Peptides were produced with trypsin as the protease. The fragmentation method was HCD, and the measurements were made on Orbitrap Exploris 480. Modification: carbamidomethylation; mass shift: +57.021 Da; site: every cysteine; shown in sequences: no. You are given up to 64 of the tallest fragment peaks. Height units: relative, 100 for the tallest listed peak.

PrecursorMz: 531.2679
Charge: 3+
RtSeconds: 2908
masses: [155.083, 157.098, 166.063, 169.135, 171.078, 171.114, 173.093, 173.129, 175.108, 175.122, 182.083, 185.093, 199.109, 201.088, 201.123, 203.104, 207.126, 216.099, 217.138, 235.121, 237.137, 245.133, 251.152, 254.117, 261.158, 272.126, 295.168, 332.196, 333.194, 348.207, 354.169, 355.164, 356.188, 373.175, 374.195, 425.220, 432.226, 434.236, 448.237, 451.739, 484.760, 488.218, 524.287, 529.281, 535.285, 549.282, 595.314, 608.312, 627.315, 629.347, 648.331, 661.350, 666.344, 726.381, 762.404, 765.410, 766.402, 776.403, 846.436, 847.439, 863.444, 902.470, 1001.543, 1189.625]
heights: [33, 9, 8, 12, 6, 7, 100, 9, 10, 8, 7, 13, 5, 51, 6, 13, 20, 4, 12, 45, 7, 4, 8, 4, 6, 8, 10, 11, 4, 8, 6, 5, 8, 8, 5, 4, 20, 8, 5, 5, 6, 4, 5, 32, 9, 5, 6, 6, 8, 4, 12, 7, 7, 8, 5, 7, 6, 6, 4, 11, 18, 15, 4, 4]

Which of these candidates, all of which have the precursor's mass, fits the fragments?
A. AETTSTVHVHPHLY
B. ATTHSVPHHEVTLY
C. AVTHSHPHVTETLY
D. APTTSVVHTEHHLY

Pick A, AETTSTVHVHPHLY.

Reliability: 0.99
Annotated peaks:
- 173.09: a2
- 182.08: y1
- 201.09: b2
- 295.17: y2
- 348.21: int(PHL)
- 374.20: int(HVH)
- 425.22: int(STVH)
- 432.23: y3
- 451.74: y7^2
- 529.28: y4
- 595.31: y10^2
- 666.34: y5
- 765.41: y6
- 902.47: y7
- 1001.54: y8
- 1189.63: y10